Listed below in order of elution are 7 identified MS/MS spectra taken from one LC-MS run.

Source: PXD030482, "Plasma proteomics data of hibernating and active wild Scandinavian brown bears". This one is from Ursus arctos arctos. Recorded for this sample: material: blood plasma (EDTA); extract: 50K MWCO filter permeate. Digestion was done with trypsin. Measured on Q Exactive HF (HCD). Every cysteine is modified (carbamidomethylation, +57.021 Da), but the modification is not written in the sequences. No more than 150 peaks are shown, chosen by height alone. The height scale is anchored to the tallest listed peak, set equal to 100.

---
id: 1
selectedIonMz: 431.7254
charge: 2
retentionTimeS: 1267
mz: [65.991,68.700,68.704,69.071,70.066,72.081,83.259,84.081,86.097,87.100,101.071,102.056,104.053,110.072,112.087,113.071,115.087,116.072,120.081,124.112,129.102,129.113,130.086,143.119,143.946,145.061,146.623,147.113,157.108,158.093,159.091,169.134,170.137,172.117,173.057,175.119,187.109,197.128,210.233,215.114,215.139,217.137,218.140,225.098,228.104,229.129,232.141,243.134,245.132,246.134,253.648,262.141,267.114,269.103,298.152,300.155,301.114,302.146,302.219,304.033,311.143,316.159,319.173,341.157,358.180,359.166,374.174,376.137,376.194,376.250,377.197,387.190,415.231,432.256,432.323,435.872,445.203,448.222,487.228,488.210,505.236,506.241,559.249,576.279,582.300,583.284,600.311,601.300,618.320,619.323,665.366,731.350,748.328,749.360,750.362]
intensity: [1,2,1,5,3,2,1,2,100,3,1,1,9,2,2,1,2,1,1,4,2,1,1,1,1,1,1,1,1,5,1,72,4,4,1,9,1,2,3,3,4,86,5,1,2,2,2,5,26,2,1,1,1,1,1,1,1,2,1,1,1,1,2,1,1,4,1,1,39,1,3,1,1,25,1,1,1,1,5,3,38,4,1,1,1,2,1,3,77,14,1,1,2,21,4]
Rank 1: IMLEGSGR, 0.99
Peak identities:
- y1, 175.119
- y2, 232.141
- y3, 319.173
- y4, 376.194
- y5, 505.236
- y6, 618.320
- y7, 749.360
- b2, 245.132
- y1-H2O, 157.108
- y1-NH3, 158.093
- y2-NH3, 215.114
- y3-NH3, 302.146
- y4-H2O, 358.180
- y4-NH3, 359.166
- y5-H2O, 487.228
- y5-NH3, 488.210
- y6-H2O, 600.311
- y7-H2O, 731.350
- a2, 217.137
- internal-GS, 145.061
- internal-LE-CO, 215.139
- internal-LE, 243.134
- internal-LEG, 300.155
- internal-MLE, 374.174
- internal-LEGS, 387.190
- imm(L/I), 86.097
- imm(E), 102.056
- imm(M), 104.053
- imm(R-NH3), 112.087
- imm(R), 129.113
- imm(L/I) iso1, 87.100
- a2 iso1, 218.140
- b2 iso1, 246.134
- y4 iso1, 377.197
- y5 iso1, 506.241
- y6 iso1, 619.323
- y7 iso1, 750.362

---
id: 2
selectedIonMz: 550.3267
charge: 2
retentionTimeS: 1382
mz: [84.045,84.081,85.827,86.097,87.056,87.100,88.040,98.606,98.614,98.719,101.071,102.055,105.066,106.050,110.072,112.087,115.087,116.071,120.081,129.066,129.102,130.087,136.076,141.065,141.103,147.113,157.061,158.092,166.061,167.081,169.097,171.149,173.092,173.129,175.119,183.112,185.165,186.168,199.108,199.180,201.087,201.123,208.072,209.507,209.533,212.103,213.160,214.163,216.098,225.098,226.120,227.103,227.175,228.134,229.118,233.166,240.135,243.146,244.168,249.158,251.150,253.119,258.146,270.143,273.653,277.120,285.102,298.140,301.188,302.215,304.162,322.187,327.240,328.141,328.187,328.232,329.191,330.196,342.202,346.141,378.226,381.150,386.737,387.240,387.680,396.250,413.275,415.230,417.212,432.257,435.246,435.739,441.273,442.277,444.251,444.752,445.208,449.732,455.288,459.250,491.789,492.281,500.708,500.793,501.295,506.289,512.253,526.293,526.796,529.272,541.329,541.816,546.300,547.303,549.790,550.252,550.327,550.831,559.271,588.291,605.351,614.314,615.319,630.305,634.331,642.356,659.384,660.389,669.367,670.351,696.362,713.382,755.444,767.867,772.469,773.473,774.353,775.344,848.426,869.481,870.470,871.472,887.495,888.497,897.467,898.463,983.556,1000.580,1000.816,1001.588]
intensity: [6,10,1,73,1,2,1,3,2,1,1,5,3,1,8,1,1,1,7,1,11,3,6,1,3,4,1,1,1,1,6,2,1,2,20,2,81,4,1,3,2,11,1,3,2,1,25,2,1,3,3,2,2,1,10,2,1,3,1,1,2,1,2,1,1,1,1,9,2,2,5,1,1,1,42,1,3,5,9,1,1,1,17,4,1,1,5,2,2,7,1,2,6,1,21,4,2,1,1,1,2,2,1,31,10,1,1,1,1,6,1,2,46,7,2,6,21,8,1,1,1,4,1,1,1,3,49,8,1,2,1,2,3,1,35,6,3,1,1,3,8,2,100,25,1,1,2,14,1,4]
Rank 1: VLDLINKER, 0.99
Peak identities:
- y1, 175.119
- y2, 304.162
- y3, 432.257
- y4, 546.300
- y4^2, 273.653
- y5, 659.384
- y5^2, 330.196
- y6, 772.469
- y6^2, 386.737
- y7, 887.495
- y7^2, 444.251
- y8, 1000.580
- y8^2, 500.793
- b2, 213.160
- b3, 328.187
- b4, 441.273
- y1-NH3, 158.092
- y3-NH3, 415.230
- y4-NH3, 529.272
- y5-NH3, 642.356
- y6-NH3, 755.444
- y6-NH3^2, 378.226
- y7-H2O, 869.481
- y7-NH3, 870.470
- y7-H2O^2, 435.246
- y7-NH3^2, 435.739
- y8-NH3, 983.556
- y8-H2O^2, 491.789
- y8-NH3^2, 492.281
- a2, 185.165
- a4, 413.275
- p-NH3^2, 541.816
- p^2, 550.327
- internal-LI-CO, 199.180
- internal-LD-CO, 201.123
- internal-LI, 227.175
- internal-IN, 228.134
- internal-LD, 229.118
- internal-KE-H2O, 240.135
- internal-NK, 243.146
- internal-KE, 258.146
- internal-LDL, 342.202
- internal-LDLI, 455.288
- imm(E-H2O), 84.045
- imm(K-NH3), 84.081
- imm(L/I), 86.097
- imm(N), 87.056
- imm(D), 88.040
- imm(E), 102.055
- imm(R-NH3), 112.087
- imm(L/I) iso1, 87.100
- a2 iso1, 186.168
- b2 iso1, 214.163
- b3 iso1, 329.191
- y6^2 iso1, 387.240
- b4 iso1, 442.277
- y7^2 iso1, 444.752
- y8^2 iso1, 501.295
- y4 iso1, 547.303
- p^2 iso1, 550.831
- y5 iso1, 660.389
- y6 iso1, 773.473
- y7-NH3 iso1, 871.472
- y7 iso1, 888.497
- y8 iso1, 1001.588

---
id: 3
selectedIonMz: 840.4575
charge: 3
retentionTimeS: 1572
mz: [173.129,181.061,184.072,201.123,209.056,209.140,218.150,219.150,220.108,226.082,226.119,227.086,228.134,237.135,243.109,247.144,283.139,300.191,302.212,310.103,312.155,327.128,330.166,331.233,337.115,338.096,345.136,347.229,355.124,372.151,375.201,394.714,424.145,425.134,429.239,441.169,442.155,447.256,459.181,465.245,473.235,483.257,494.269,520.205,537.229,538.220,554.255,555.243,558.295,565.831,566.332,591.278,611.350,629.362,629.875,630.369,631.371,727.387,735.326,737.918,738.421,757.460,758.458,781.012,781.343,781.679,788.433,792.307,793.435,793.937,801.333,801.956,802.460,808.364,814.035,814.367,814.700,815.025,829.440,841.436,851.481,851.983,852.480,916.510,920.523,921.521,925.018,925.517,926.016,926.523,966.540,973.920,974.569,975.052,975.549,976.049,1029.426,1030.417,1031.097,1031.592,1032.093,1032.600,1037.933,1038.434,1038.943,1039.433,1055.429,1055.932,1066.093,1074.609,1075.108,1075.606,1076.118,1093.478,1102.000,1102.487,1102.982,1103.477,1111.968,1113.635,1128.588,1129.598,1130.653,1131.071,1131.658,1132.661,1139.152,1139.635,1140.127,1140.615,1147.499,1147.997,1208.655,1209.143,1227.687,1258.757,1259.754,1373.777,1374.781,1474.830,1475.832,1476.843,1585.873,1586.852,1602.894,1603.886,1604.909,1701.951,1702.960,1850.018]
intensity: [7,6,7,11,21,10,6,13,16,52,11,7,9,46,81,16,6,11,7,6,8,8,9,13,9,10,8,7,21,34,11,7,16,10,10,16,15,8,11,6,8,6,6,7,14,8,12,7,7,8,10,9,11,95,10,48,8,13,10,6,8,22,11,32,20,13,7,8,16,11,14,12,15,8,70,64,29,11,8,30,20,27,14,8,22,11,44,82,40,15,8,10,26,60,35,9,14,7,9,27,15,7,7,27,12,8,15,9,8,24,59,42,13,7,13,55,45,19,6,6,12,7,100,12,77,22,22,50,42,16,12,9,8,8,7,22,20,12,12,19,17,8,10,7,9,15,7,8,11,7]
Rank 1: NQESLVFVQTDKPIYKPGQTVK, 0.99
Peak identities:
- y3, 347.229
- y6, 629.362
- y7, 757.460
- y8, 920.523
- y10, 1130.653
- y10^2, 565.831
- y11, 1258.757
- y11^2, 629.875
- y12, 1373.777
- y13, 1474.830
- y13^2, 737.918
- y14, 1602.894
- y14^2, 801.956
- y15, 1701.951
- y15^2, 851.481
- y16^2, 925.018
- y18^2, 1031.097
- y19^2, 1074.609
- b2, 243.109
- b3, 372.151
- b4, 459.181
- y6-H2O, 611.350
- y10-NH3, 1113.635
- y14-NH3, 1585.873
- y14-NH3^2, 793.435
- y16-NH3^2, 916.510
- y19-NH3^2, 1066.093
- b2-NH3, 226.082
- b3-NH3, 355.124
- b4-H2O, 441.169
- b4-NH3, 442.155
- b5-H2O, 554.255
- b5-NH3, 555.243
- b10-H2O, 1128.588
- internal-PGQ, 283.139
- internal-SLV, 300.191
- internal-ESL-H2O, 312.155
- internal-ESL, 330.166
- internal-FVQ, 375.201
- internal-QTDK, 473.235
- internal-PGQTV, 483.257
- b2-NH3 iso1, 227.086
- y10^2 iso1, 566.332
- y6 iso1, 630.369
- y6 iso2, 631.371
- y13^2 iso1, 738.421
- y7 iso1, 758.458
- y14-NH3^2 iso1, 793.937
- y14^2 iso1, 802.460
- y15^2 iso1, 851.983
- y15^2 iso2, 852.480
- y8 iso1, 921.521
- y16^2 iso1, 925.517
- y16^2 iso2, 926.016
- y16^2 iso3, 926.523
- y19^2 iso1, 1075.108
- y19^2 iso2, 1075.606
- b10-H2O iso1, 1129.598
- y10 iso1, 1131.658
- y10 iso2, 1132.661
- y11 iso1, 1259.754
- y12 iso1, 1374.781
- y13 iso1, 1475.832
- y13 iso2, 1476.843
- y14 iso1, 1603.886
- y15 iso1, 1702.960

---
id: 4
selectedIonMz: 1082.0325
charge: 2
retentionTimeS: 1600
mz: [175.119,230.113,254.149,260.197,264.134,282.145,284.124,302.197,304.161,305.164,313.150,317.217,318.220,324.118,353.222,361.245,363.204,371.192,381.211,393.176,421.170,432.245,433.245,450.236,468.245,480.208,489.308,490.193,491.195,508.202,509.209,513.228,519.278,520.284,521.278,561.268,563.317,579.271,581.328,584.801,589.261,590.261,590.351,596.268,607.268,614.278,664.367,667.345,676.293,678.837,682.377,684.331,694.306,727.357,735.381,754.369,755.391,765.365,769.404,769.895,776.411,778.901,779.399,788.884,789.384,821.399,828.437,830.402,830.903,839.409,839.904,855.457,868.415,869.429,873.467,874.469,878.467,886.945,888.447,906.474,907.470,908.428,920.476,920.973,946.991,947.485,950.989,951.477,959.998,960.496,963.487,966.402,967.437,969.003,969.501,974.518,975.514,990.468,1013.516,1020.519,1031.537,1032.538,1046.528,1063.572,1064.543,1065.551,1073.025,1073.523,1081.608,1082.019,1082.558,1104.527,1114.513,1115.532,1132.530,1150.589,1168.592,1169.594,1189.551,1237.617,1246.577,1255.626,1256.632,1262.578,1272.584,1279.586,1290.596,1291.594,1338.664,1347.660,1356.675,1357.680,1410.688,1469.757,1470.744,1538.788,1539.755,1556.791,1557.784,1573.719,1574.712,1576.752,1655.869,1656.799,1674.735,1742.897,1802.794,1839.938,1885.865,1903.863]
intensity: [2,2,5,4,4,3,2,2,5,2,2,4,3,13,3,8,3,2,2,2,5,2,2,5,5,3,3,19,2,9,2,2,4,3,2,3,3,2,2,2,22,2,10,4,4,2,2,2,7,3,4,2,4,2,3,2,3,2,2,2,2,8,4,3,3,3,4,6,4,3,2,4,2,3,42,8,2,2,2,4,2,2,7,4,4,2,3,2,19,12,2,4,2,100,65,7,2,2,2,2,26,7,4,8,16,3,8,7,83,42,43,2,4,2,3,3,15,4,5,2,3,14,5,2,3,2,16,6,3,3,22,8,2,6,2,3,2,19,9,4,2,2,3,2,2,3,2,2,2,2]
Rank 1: [Gln->pyro-Glu]-QDPPSVSITSHGTPGETQTLK, 0.99
Peak identities:
- y2, 260.197
- y3, 361.245
- y4, 489.308
- y5, 590.351
- y7, 776.411
- y8, 873.467
- y9, 974.518
- y10, 1031.537
- y11, 1168.592
- y11^2, 584.801
- y12, 1255.626
- y13, 1356.675
- y13^2, 678.837
- y14, 1469.757
- y14^2, 735.381
- y15, 1556.791
- y15^2, 778.901
- y16, 1655.869
- y16^2, 828.437
- y17, 1742.897
- y18, 1839.938
- y18^2, 920.476
- y19^2, 969.003
- b3, 324.118
- b4, 421.170
- b5, 508.202
- b6, 607.268
- b7, 694.306
- b9, 908.428
- b11, 1132.530
- b12, 1189.551
- b13, 1290.596
- b16, 1573.719
- b17, 1674.735
- b18, 1802.794
- b19, 1903.863
- y8-H2O, 855.457
- y10-H2O, 1013.516
- y11-H2O, 1150.589
- y12-H2O, 1237.617
- y13-H2O, 1338.664
- y15-H2O, 1538.788
- y15-NH3, 1539.755
- y15-H2O^2, 769.895
- y19-H2O^2, 959.998
- b5-H2O, 490.193
- b6-H2O, 589.261
- b7-H2O, 676.293
- b8-H2O, 789.384
- b11-H2O, 1114.513
- b13-H2O, 1272.584
- b19-H2O, 1885.865
- a4, 393.176
- a5, 480.208
- a11, 1104.527
- p-H2O^2, 1073.025
- internal-TQ, 230.113
- internal-PPS-H2O, 264.134
- internal-PPS, 282.145
- internal-PGE, 284.124
- internal-GTPG, 313.150
- internal-PSVS, 371.192
- internal-PPSV, 381.211
- internal-PPSVS, 468.245
- internal-PGETQ, 513.228
- internal-PPSVSI, 581.328
- internal-PGETQT, 614.278
- b5-H2O iso1, 491.195
- b5 iso1, 509.209
- b6-H2O iso1, 590.261
- y15^2 iso1, 779.399
- y8 iso1, 874.469
- y18^2 iso1, 920.973
- y19-H2O^2 iso1, 960.496
- y19^2 iso1, 969.501
- y9 iso1, 975.514
- y10 iso1, 1032.538
- p-H2O^2 iso1, 1073.523
- y11 iso1, 1169.594
- y12 iso1, 1256.632
- b13 iso1, 1291.594
- y13 iso1, 1357.680
- y15 iso1, 1557.784
- b16 iso1, 1574.712

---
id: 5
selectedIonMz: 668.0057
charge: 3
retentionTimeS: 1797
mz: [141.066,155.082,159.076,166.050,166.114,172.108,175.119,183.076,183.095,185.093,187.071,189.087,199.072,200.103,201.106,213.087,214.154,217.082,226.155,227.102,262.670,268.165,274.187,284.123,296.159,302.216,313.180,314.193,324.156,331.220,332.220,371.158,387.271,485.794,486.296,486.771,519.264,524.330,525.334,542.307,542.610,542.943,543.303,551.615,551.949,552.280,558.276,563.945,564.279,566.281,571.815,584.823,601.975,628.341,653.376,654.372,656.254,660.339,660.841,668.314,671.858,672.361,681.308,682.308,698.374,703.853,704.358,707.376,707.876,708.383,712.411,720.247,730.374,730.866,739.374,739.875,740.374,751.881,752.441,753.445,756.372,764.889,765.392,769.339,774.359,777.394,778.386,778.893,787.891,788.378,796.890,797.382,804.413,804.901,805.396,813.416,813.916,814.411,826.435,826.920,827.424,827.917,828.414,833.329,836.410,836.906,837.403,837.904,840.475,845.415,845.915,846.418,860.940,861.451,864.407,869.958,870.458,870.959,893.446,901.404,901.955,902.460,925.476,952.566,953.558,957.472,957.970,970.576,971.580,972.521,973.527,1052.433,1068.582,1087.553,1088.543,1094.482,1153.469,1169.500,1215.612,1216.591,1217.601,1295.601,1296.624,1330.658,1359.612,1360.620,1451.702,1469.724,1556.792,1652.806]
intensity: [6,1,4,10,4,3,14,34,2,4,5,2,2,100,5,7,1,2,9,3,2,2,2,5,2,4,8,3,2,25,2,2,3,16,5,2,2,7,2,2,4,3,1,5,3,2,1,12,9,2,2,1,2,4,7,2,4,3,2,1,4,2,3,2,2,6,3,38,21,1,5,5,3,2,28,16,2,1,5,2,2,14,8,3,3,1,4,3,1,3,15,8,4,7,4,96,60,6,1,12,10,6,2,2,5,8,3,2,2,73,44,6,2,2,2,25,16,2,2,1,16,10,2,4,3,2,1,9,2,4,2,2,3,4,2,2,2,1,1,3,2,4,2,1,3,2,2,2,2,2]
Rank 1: AQLPDASSM[Oxidation]DLQGLIDRR, 0.99
Peak identities:
- y1, 175.119
- y2, 331.220
- y2^2, 166.114
- y8, 970.576
- y8^2, 485.794
- y9^2, 543.303
- y11^2, 660.339
- y12^2, 703.853
- y13^2, 739.374
- y14^2, 796.890
- y15^2, 845.415
- y15^3, 563.945
- y16^2, 901.955
- b2, 200.103
- y2-NH3, 314.193
- y4-NH3, 542.307
- y6-NH3, 712.411
- y7-NH3, 840.475
- y8-H2O, 952.566
- y9-NH3, 1068.582
- y10-NH3, 1215.612
- y11-CH4SO^2, 628.341
- y12-CH4SO^2, 671.858
- y13-CH4SO^2, 707.376
- y13-H2O^2, 730.374
- y13-NH3^2, 730.866
- y14-CH4SO^2, 764.889
- y14-NH3^2, 788.378
- y15-CH4SO^2, 813.416
- y15-H2O^2, 836.410
- y15-NH3^2, 836.906
- y16-CH4SO^2, 869.958
- y16-NH3^2, 893.446
- y17-NH3^2, 957.472
- b2-NH3, 183.076
- b3-NH3, 296.159
- a2, 172.108
- internal-AS-H2O, 141.066
- internal-AS, 159.076
- internal-PD-CO, 185.093
- internal-DA, 187.071
- internal-PD, 213.087
- internal-PDA, 284.123
- internal-PDAS, 371.158
- b2 iso1, 201.106
- y2 iso1, 332.220
- y8^2 iso1, 486.296
- y15^3 iso1, 564.279
- y11^2 iso1, 660.841
- y12-CH4SO^2 iso1, 672.361
- y12^2 iso1, 704.358
- y13-CH4SO^2 iso1, 707.876
- y13-CH4SO^2 iso2, 708.383
- y13^2 iso1, 739.875
- y13^2 iso2, 740.374
- y14-CH4SO^2 iso1, 765.392
- y15-CH4SO^2 iso1, 813.916
- y15-CH4SO^2 iso2, 814.411
- y15-NH3^2 iso1, 837.403
- y15-NH3^2 iso2, 837.904
- y15^2 iso1, 845.915
- y15^2 iso2, 846.418
- y16-CH4SO^2 iso1, 870.458
- y16-CH4SO^2 iso2, 870.959
- y16^2 iso1, 902.460
- y17-NH3^2 iso1, 957.970
- y8 iso1, 971.580

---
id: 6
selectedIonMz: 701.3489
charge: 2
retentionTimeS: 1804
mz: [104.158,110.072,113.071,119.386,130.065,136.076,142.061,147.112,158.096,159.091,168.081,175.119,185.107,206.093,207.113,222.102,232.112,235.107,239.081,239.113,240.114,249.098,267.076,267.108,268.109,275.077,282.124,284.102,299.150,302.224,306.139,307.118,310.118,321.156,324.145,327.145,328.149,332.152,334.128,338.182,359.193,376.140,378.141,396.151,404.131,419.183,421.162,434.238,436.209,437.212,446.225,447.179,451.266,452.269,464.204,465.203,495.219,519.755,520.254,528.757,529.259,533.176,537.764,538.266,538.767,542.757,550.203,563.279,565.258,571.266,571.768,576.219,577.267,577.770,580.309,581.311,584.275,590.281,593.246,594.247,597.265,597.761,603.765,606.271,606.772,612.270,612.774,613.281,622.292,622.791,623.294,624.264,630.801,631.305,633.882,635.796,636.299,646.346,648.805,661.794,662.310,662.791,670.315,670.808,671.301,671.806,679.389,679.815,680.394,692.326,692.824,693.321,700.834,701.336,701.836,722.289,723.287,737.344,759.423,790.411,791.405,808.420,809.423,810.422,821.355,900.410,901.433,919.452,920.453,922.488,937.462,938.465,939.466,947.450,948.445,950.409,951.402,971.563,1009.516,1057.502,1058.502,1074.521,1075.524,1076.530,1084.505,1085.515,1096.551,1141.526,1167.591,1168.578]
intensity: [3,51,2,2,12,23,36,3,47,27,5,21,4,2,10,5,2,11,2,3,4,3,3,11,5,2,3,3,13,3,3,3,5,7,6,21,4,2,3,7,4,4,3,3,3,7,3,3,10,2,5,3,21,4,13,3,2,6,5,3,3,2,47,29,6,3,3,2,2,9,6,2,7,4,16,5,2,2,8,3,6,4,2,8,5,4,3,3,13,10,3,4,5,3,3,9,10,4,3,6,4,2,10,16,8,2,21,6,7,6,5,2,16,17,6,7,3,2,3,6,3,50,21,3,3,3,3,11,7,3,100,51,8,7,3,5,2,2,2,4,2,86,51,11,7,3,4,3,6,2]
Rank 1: YAASSYLSLSPDK, 0.90
Peak identities:
- y1, 147.112
- y3, 359.193
- y4, 446.225
- y6, 646.346
- y7, 759.423
- y8, 922.488
- y9, 1009.516
- y10, 1096.551
- y11, 1167.591
- b2, 235.107
- b3, 306.139
- a2, 207.113
- imm(Y), 136.076

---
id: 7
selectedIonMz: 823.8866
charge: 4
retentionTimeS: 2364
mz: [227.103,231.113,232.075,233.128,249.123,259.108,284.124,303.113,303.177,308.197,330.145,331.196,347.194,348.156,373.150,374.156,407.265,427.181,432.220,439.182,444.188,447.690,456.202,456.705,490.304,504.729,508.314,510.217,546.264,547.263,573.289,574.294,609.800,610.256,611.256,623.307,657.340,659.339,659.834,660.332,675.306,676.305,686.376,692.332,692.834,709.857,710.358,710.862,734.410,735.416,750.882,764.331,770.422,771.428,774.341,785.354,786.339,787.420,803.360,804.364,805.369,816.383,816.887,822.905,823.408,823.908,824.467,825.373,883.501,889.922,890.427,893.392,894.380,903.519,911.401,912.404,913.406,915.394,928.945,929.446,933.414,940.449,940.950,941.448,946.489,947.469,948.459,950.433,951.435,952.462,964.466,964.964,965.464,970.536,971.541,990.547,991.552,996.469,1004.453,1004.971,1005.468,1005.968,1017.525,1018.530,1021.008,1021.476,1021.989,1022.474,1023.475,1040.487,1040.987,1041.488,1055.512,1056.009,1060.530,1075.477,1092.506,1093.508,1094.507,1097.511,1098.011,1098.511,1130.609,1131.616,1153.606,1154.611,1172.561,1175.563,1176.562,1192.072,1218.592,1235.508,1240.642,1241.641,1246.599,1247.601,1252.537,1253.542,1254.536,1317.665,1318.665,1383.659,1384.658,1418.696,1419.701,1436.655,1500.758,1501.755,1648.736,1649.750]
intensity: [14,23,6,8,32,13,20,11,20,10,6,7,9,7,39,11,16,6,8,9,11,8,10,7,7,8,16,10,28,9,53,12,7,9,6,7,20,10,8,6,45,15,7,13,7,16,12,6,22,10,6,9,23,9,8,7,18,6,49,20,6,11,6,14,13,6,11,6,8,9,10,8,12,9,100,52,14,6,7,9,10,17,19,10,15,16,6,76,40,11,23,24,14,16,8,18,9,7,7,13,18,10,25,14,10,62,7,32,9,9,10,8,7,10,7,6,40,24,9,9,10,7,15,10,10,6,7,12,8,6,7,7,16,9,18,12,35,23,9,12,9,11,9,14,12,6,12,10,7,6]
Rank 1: HKDDNPGFPPLVTPEPDALCAAFQENEQR, 0.99
Peak identities:
- y2, 303.177
- y3, 432.220
- y4, 546.264
- y5, 675.306
- y6, 803.360
- y7, 950.433
- y8, 1021.476
- y9, 1092.506
- y10, 1252.537
- y12, 1436.655
- y14, 1648.736
- b5, 610.256
- b7, 764.331
- b8, 911.401
- b8^2, 456.202
- b9^2, 504.729
- b11, 1218.592
- b11^2, 609.800
- b12, 1317.665
- b12^2, 659.339
- b13, 1418.696
- b13^2, 709.857
- b17^2, 928.945
- b18^2, 964.466
- b19^2, 1021.008
- y6-H2O, 785.354
- y6-NH3, 786.339
- y7-NH3, 933.414
- y8-NH3, 1004.453
- y9-NH3, 1075.477
- y10-NH3, 1235.508
- b8-H2O, 893.392
- b8-NH3, 894.380
- b8-NH3^2, 447.690
- internal-PE, 227.103
- internal-CA, 232.075
- internal-PDA, 284.124
- internal-CAA, 303.113
- internal-PPL, 308.197
- internal-PPLV, 407.265
- internal-PEPD, 439.182
- internal-PPLVT, 508.314
- internal-PEPDA, 510.217
- internal-PEPDAL, 623.307
- b8^2 iso1, 456.705
- y4 iso1, 547.263
- b5 iso1, 611.256
- y5 iso1, 676.305
- b13^2 iso1, 710.358
- b13^2 iso2, 710.862
- y6 iso1, 804.364
- y6 iso2, 805.369
- b8 iso1, 912.404
- b8 iso2, 913.406
- b17^2 iso1, 929.446
- y7 iso1, 951.435
- b18^2 iso1, 964.964
- b18^2 iso2, 965.464
- y8 iso1, 1022.474
- y8 iso2, 1023.475
- y9 iso1, 1093.508
- y9 iso2, 1094.507
- y10 iso1, 1253.542
- y10 iso2, 1254.536
- b12 iso1, 1318.665
- b13 iso1, 1419.701
- y14 iso1, 1649.750